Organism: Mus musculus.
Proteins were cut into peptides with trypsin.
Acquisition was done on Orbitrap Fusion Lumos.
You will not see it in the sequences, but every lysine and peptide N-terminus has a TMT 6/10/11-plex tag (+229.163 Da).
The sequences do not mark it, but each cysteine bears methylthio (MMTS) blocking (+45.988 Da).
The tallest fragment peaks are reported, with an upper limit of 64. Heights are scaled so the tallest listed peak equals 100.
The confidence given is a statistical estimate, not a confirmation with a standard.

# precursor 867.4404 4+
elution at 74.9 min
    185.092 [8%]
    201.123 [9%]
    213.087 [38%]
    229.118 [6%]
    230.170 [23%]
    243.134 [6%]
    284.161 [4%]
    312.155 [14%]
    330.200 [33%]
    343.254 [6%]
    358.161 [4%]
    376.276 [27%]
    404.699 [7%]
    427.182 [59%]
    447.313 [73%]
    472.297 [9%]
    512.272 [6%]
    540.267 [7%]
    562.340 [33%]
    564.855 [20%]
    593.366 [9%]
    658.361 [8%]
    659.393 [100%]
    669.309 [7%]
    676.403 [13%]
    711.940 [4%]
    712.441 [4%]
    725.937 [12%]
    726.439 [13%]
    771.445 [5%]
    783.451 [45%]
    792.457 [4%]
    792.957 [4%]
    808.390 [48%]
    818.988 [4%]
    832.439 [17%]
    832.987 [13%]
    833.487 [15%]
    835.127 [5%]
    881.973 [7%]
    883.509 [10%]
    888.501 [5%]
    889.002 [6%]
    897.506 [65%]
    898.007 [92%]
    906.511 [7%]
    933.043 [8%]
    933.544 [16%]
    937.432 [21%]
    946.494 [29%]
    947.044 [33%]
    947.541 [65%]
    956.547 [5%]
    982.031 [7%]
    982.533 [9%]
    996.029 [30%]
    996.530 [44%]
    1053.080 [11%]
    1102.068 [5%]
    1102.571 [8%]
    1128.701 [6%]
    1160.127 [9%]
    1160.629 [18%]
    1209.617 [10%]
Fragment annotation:
y4	659.39
b13-H3PO4^2+i	898.01
y2	447.31
b14-H3PO4^2+i	947.54
b13-H3PO4^2	897.51
internal-PDVD	427.18
y5	808.39
b11-H3PO4^2	783.45
b14^2+i	996.53
internal-PD	213.09
y3	562.34
y4^2	330.20
b14-H3PO4^2	947.04
b14^2	996.03
b13^2	946.49
y1	376.28
whole tag	230.17
y6	937.43
b6^2	564.86
b18-H3PO4^2+i	1160.63
b11^2	832.44
b12-H3PO4^2+i	833.49
internal-VPD	312.16
b10-H3PO4^2+i	726.44
b9-H3PO4^2	676.40
b12-H3PO4^2	832.99
b10-H3PO4^2	725.94
b16-H3PO4^2	1053.08
internal-VE-CO	201.12
b7^2	593.37
b18-H3PO4^2	1160.13
b2	472.30
internal-PD-CO	185.09
b16^2+i	1102.57
b4	658.36
b12^2	881.97
internal-PDVDLE	669.31
y5^2	404.70
internal-PDVDL	540.27
b1	343.25
internal-EL	243.13
b6	1128.70
internal-VE	229.12
b5	771.45
b16^2	1102.07
internal-DLE	358.16
Best hit: LEGELKGPS[Phospho]VDVEVPDVDLECPDAK (0.99)
Modifications: phosphorylation on S9
Theoretical neutral mass: 3465.7269 Da
Share of listed intensity explained: 90%
Bonds covered: 17 of 24
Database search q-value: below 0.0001
Protein: AHNAK nucleoprotein (Ahnak, E9Q616)
Species: Mus musculus
Precursor neutral mass: 3465.732 Da
Order not fixed by the main ion series: G3-E4, P8-D11, P15-D16, V17-L19